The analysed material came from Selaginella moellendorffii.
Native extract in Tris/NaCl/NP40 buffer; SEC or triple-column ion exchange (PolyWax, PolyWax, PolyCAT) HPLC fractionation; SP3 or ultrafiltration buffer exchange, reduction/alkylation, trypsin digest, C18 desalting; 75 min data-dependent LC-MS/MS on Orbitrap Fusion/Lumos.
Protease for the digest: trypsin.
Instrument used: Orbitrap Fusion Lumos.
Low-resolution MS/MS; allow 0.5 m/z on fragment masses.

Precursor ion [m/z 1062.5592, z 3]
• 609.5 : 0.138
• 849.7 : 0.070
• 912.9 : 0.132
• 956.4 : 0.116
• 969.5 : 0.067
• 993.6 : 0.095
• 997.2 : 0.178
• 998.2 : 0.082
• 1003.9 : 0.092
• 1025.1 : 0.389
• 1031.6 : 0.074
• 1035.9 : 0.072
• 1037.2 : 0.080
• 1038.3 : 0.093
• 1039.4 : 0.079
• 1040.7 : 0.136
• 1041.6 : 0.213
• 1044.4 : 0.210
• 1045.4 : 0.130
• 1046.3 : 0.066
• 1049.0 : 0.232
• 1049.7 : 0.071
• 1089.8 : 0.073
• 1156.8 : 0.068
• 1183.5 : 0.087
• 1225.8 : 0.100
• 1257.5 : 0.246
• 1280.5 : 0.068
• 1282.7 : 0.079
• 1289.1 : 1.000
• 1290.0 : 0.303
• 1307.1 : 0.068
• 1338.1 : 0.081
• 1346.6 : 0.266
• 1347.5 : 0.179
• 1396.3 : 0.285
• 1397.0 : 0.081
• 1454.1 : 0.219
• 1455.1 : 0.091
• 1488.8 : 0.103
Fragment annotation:
1183.5: y22++
1289.1: y24++ +PN
1346.6: y25++ +D
1396.3: y26++ +V
1025.1: y29+++ +PAI
609.5: b6
1089.8: b11
1225.8: b24++
956.4: y17++ or b10-H2O
1049.0: y19++ or b20++
Sequences that fit: {"IPAIVDPNGPDGKPM[+15.9949]N[+0.9840]VFESGAILLYLAEK": "possible", "IPAIVDPN[+0.9840]GPDGKPM[+15.9949]NVFESGAILLYLAEK": "unlikely"}
Precursor neutral mass: 3184.656 Da